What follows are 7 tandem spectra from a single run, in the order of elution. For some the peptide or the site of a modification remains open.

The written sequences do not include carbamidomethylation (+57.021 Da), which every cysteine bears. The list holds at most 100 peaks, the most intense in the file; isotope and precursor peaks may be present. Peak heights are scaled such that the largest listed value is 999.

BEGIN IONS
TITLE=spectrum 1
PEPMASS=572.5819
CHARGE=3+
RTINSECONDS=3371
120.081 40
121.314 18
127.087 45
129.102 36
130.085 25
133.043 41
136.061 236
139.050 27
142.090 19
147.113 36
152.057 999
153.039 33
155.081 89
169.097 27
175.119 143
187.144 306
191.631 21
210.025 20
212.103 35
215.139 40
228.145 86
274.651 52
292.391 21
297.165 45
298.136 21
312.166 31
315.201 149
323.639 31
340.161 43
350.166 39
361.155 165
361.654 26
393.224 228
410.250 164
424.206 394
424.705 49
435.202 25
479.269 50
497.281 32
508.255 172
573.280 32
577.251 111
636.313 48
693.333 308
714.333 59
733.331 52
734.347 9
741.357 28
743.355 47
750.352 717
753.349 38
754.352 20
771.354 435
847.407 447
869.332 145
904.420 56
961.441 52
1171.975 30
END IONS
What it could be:
#1 RAS[Phospho]LSCGGPGGQDFAR (prob. 95%)
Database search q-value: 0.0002
Neutral mass: 1714.724 Da
Residues whose order the peaks leave open: R1-A2, S3-S5, F14-A15
Ions assigned:
175.119 → y1
393.224 → y3
508.255 → y4
636.313 → y5
693.333 → y6
750.352 → y7
847.407 → y8
424.206 → y8^2
904.420 → y9
961.441 → y10
228.145 → b2
298.136 → b5^2
869.332 → b8
733.331 → y7-NH3
297.165 → b3-H3PO4
410.250 → b4-H3PO4
497.281 → b5-H3PO4
577.251 → b5-H2O
714.333 → b7-H3PO4
771.354 → b8-H3PO4
127.087 → int. GP-CO
155.081 → int. GP
212.103 → int. GGP
340.161 → int. PGGQ
361.155 → int. LSC
120.081 → immonium F
133.043 → immonium C(cam)
424.705 → y8^2 13C

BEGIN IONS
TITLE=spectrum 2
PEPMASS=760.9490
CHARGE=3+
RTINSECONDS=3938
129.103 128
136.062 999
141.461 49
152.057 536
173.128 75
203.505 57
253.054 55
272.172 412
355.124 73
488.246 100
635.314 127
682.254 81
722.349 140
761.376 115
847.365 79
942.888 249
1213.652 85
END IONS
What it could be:
#1 LS[Phospho]SSDRYSDAS[Phospho]DDSFSEPR (prob. 5%)
#2 LSS[Phospho]SDRYSDAS[Phospho]DDSFSEPR (prob. 5%)
#3 LSSS[Phospho]DRYSDAS[Phospho]DDSFSEPR (prob. 5%)
#4 LS[Phospho]SSDRYS[Phospho]DASDDSFSEPR (prob. 5%)
The fragments leave the site open.
Neutral mass: 2279.825 Da
Ions assigned under the best match:
272.172 → y2
488.246 → y4
635.314 → y5
722.349 → y6
355.124 → b6-NH3^2

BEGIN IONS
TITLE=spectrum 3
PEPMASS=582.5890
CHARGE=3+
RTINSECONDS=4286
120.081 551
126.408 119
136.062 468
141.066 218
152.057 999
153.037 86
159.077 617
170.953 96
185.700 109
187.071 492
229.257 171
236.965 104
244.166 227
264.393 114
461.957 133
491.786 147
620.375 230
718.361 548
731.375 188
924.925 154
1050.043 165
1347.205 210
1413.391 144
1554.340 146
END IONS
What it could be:
#1 GESPPT[Phospho]PPGQPPIS[Phospho]PK (prob. 35%)
#2 GES[Phospho]PPTPPGQPPIS[Phospho]PK (prob. 25%)
The fragments leave the site open.
Neutral mass: 1744.745 Da
Ions assigned under the best match:
244.166 → y2
718.361 → y6
187.071 → b2
620.375 → y6-H3PO4
731.375 → y14-H3PO4^2
159.077 → a2

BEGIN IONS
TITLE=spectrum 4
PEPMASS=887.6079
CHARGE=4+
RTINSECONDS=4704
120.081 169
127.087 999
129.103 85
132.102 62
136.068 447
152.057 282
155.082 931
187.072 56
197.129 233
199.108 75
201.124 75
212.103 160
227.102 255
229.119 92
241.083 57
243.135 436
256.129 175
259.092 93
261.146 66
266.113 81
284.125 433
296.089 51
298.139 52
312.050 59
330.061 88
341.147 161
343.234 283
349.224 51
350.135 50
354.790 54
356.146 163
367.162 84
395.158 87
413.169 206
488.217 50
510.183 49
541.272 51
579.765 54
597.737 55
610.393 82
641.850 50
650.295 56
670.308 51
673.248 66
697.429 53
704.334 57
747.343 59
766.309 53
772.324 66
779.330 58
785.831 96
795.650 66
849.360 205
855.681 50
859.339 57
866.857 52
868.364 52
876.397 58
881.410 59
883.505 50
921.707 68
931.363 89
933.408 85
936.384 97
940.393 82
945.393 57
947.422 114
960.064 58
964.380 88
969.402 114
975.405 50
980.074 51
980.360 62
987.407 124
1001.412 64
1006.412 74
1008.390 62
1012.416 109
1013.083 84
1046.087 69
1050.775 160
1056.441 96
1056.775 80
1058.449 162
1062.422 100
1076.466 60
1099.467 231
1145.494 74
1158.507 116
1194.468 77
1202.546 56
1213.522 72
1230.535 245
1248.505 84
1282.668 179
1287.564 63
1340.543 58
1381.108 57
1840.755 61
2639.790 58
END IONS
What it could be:
#1 GPEENYSRPEAPNEFYDGDHDNDKES[Phospho]DVEI (prob. 90%)
Neutral mass: 3546.402 Da
Residues whose order the peaks leave open: G1-P2, N5-R8, P9-A11, P12-E14, F15-E25, S26-V28
Ions assigned:
132.102 → y1
261.146 → y2
155.082 → b2
284.125 → b3
413.169 → b4
933.408 → b8
1230.535 → b11
785.831 → b14^2
969.402 → b25^3
243.135 → y2-H2O
1145.494 → y10-H3PO4
866.857 → y15-H3PO4^2
940.393 → y16-H3PO4^2
980.360 → y16-H2O^2
266.113 → b3-H2O
395.158 → b4-H2O
510.183 → b5-NH3
673.248 → b6-NH3
1213.522 → b11-NH3
127.087 → a2
256.129 → a3
1202.546 → a11
298.139 → int. PEA
341.147 → int. PNE
356.146 → int. PEE
488.217 → int. PNEF
766.309 → int. PNEFYD
120.081 → immonium F

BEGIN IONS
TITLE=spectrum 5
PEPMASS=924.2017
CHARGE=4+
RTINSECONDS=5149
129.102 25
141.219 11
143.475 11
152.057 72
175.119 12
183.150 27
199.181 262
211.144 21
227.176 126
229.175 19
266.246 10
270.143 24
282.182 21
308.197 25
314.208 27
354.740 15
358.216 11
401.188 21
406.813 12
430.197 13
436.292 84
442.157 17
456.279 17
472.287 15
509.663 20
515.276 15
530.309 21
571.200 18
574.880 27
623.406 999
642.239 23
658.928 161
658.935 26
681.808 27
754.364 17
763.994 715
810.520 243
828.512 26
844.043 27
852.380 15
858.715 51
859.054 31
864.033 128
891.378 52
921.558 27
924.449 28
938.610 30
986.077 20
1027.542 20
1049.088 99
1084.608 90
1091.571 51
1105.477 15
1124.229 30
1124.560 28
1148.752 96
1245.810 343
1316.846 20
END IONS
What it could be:
#1 ILSS[Phospho]MGNDDKSSIAGS[Phospho]EDAEPLAPPIKPIKPVTR (prob. 35%)
#2 ILSSMGNDDKS[Phospho]SIAGS[Phospho]EDAEPLAPPIKPIKPVTR (prob. 25%)
#3 ILSSMGNDDKSS[Phospho]IAGS[Phospho]EDAEPLAPPIKPIKPVTR (prob. 25%)
The fragments leave the site open.
Neutral mass: 3692.778 Da
Ions assigned under the best match:
175.119 → y1
472.287 → y4
810.520 → y7
938.610 → y8
1148.752 → y10
574.880 → y10^2
1245.810 → y11
623.406 → y11^2
1316.846 → y12
658.928 → y12^2
763.994 → y14^2
509.663 → y14^3
828.512 → y15^2
864.033 → y16^2
986.077 → y18^2
227.176 → b2
314.208 → b3
1049.088 → y20-H3PO4^2
1084.608 → y21-H3PO4^2
199.181 → a2
183.150 → int. PL-CO
211.144 → int. PL
282.182 → int. PLA
308.197 → int. PPI
436.292 → int. PPIK

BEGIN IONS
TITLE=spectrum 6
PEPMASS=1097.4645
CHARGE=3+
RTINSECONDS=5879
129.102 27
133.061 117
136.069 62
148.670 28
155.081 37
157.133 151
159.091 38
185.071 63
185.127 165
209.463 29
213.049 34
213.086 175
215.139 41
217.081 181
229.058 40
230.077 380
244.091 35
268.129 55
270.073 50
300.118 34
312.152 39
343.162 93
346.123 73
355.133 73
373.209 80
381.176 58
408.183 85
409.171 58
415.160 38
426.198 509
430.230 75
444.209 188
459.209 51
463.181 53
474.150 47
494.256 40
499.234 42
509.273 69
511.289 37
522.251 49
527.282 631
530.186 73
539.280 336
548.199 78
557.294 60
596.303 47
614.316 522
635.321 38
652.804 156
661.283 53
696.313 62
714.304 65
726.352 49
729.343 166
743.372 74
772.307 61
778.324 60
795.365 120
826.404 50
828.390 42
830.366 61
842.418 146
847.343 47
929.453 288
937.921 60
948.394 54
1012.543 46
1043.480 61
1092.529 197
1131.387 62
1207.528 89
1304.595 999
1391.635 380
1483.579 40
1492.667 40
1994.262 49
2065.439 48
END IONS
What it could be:
#1 ALSEEMADTLEEGSAS[Phospho]PTSPDYSLDSPGPEK (prob. 75%)
#2 ALSEEMADTLEEGS[Phospho]ASPTSPDYSLDSPGPEK (prob. 20%)
The fragments leave the site open.
Neutral mass: 3289.372 Da
Ions assigned under the best match:
373.209 → y3
430.230 → y4
527.282 → y5
614.316 → y6
729.343 → y7
842.418 → y8
929.453 → y9
1092.529 → y10
1207.528 → y11
1304.595 → y12
652.804 → y12^2
1391.635 → y13
696.313 → y13^2
1492.667 → y14
795.365 → y15^2
185.127 → b2
661.283 → b6
847.343 → b8
948.394 → b9
129.102 → y1-H2O
509.273 → y5-H2O
596.303 → y6-H2O
714.304 → b7-H2O
1043.480 → b10-H2O
157.133 → a2
155.081 → int. PG
213.086 → int. PD
215.139 → int. TL
217.081 → int. SE
300.118 → int. SPD
346.123 → int. SEE
381.176 → int. PGPE
459.209 → int. LSEE
463.181 → int. SPDY
Apparently also in the isolation window: DNLTLWTSDQQDDDGGEGNN [z=2] - y1 133.061, b2 230.077, b3 343.162, b4 444.209, b5 557.294, b6 743.372

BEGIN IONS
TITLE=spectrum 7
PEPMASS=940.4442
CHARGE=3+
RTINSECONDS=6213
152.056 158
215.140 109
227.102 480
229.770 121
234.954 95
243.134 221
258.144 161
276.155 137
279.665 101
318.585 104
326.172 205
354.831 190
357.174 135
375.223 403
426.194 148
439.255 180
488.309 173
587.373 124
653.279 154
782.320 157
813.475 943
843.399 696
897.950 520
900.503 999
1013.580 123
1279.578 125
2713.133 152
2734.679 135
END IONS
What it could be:
#1 LENSVSAPEPDIS[Phospho]EEELSPEVIVEK (prob. 85%)
Neutral mass: 2818.311 Da
Residues whose order the peaks leave open: L1-E2, S4-E16, P19-E20, E24-K25
Ions assigned:
276.155 → y2
375.223 → y3
488.309 → y4
587.373 → y5
813.475 → y7
900.503 → y8
1013.580 → y9
243.134 → b2
357.174 → b3
258.144 → y2-H2O
897.950 → y16-H3PO4^2
426.194 → b4-H2O
215.140 → a2
227.102 → int. PE
326.172 → int. PDI
439.255 → int. PEVI

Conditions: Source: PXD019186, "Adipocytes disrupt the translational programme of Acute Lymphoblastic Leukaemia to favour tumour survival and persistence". The sample comes from Homo sapiens. The study asks how bone marrow adipocytes change the signalling of acute lymphoblastic leukaemia cells. Nalm-6 cells were co-cultured with 3T3-L1 adipocytes or pre-adipocytes for 24 or 72 h, then profiled by label-free phosphoproteomics. There were two biological replicates per condition, each injected twice. Nalm-6 cells isolated from co-culture, lysed in urea buffer, reduced, alkylated and trypsin digested; desalted on Oasis HLB, phosphopeptides enriched with TiO2; nanoLC (EASY-Spray C18) Q Exactive Plus, data-dependent top-15 HCD. Experimental condition: strain: Nalm-6; material: leukaemia cells isolated from co-culture; health: acute lymphoblastic leukaemia; medium: RPMI 1640 with 10% FBS; extract: phosphopeptides (TiO2 enrichment). Proteins were digested with trypsin.